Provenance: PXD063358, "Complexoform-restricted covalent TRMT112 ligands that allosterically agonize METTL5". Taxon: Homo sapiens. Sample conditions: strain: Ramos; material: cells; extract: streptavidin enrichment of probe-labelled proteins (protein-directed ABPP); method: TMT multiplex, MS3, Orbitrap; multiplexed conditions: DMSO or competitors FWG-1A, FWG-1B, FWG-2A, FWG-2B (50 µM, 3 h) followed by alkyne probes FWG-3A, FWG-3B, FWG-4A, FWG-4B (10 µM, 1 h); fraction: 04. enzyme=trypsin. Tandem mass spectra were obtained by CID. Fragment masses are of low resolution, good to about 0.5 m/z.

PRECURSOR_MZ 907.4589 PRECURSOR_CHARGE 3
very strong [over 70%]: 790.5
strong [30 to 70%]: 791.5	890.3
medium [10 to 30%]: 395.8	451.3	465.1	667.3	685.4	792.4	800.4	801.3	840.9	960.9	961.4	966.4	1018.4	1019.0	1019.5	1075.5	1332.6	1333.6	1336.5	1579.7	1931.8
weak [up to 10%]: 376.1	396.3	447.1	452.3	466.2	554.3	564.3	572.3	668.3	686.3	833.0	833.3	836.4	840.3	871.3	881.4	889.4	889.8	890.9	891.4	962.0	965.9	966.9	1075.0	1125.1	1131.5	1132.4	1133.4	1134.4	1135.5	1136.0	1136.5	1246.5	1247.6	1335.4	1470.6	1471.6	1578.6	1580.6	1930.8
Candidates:
- TAAASAVLDPEEEWEAM[+15.9949]LPELK[+304.2071], 90%
Calculated monoisotopic mass: 2719.3587 Da
Precursor mass error: -1.4 ppm
Backbone bonds with an ion: 7 of 21
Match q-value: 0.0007
Source protein: Condensin complex subunit 1 (NCAPD2, Q15021)
Species: Homo sapiens
Stretches of unproven order: T1-V7, P10-W14, E15-L18, P19-E20
Marked peaks:
| m/z | ion |
|---|---|
| 790.5 | y4 |
| 791.5 | y4+i |
| 800.4 | b9 or b15^2 |
| 451.3 | y1 |
| 961.4 | y13^2 |
| 1018.4 | y14^2 |
| 966.4 | b18^2 |
| 395.8 | y4^2 |
| 685.4 | b8 |
| 667.3 | b8-H2O |
| 1075.5 | y15^2 |
| 564.3 | y2 |
| 572.3 | b7 |
| 1930.8 | b18 |
| 1135.5 | b21^2 |
| 668.3 | b8-H2O+i |
| 1471.6 | b14+i |
| 1470.6 | b14 |
| 554.3 | b7-H2O |
| 686.3 | b8+i |